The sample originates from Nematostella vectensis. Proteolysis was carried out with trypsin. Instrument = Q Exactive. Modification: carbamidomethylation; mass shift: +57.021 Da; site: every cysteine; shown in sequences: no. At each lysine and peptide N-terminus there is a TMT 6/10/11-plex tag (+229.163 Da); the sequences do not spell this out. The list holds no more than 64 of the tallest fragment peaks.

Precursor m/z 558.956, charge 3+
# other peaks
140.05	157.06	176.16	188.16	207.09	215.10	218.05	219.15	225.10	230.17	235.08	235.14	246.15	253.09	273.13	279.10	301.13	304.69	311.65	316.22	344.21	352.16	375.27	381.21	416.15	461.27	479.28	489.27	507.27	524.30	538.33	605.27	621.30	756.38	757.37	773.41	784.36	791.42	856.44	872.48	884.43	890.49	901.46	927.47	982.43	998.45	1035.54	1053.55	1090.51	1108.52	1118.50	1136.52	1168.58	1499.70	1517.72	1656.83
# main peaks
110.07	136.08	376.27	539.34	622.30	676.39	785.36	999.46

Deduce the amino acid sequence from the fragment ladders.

Precursor m/z = 558.956, charge = 3+, neutral mass = 1673.846 Da.

y ions: C-terminus first, starting mass water plus a proton (19.018):
y1 376.27: +357.25 = K(+229.16)
y2 539.34: +163.07 = Y
y3 676.39: +137.05 = H
y4 791.42: +115.03 = D
y5 890.49: +99.07 = V
y6 1053.55: +163.06 = Y
y7 1168.58: +115.03 = D
From the last y ion to the intact peptide (MH+): 506.27 = a gap (could be N + Y, after taking off the terminal +229.16, in either order)

Starting from a proton (1.007), the b series reads from the N-terminus:
b1 344.21: +343.20 = N with the terminal +229.16
b2 507.27: +163.06 = Y
b3 622.30: +115.03 = D
b4 785.36: +163.06 = Y
b5 884.43: +99.07 = V
b6 999.46: +115.03 = D
b7 1136.52: +137.06 = H
MH+ less water exceeds the last b ion by 520.32, corresponding to a gap (could be K(+229.16) + Y, in either order)

The sequence assigned to this spectrum is NYDYVDHYK, and its computed mass is 1673.846 Da.

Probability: 0.99
Explained peaks: imm. H at 110.07, imm. Y at 136.08, int VD at 215.10, int DH-28 at 225.10, whole tag at 230.17, int DH at 253.09, int HY-28 at 273.13, int YD at 279.10, int HY at 301.13, a1 at 316.22, b1 at 344.21, int VDH at 352.16, y1 at 376.27, int DHY at 416.15, a2 at 479.28, b2-18 at 489.27, b2 at 507.27, y2 at 539.34, b3-17 at 605.27, b3 at 622.30, y3 at 676.39, a4 at 757.37, y4-18 at 773.41, b4 at 785.36, y4 at 791.42, a5 at 856.44, y5-18 at 872.48, b5 at 884.43, y5 at 890.49, b6-17 at 982.43, b6 at 999.46, y6-18 at 1035.54, y6 at 1053.55, a7 at 1108.52, b7-18 at 1118.50, b7 at 1136.52, y7 at 1168.58